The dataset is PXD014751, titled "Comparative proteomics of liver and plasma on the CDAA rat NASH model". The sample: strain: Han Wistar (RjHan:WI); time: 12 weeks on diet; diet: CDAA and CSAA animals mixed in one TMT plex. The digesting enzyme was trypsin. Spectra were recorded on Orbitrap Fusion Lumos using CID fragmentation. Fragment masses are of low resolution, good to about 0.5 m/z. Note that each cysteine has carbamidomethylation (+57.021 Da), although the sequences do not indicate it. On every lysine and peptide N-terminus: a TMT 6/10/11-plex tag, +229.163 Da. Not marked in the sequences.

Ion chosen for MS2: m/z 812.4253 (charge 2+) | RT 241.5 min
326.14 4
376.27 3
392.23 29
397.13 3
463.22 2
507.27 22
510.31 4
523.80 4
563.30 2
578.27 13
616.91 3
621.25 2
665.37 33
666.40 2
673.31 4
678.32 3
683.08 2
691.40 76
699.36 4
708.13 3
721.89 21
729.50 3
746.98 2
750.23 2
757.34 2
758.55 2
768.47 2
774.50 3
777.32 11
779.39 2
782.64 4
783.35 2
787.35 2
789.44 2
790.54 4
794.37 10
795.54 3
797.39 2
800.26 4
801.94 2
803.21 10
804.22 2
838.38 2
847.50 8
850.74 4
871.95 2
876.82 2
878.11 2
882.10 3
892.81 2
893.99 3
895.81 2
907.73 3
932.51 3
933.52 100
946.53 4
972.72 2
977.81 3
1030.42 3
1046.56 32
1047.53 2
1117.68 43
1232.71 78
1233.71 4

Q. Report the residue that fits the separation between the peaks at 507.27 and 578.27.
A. A residue mass of 71.04, that of alanine (A), matches the observed gap of 71.00.

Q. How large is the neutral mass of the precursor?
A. A neutral mass of 1622.836 Da follows from (m/z − 1.00728) × 2.

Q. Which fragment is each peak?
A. y3 = 392.23, y4 = 507.27, b3 = 563.30, y5 = 578.27, y6-H2O = 673.31, b4 = 678.32, y6 = 691.40, b5 = 777.32, y7 = 790.54, p-H2O(2+) = 803.21, y8 = 847.50, b7 = 933.52, y9 = 946.53, b8 = 1046.56, b8+i = 1047.53, b9 = 1117.68, b10 = 1232.71, b10+i = 1233.71

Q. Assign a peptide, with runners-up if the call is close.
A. EGFDVGVIADPLY - confident

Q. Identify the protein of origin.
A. Long-chain fatty acid transport protein 5 (Slc27a5, Q9ES38), residues 651 to 663.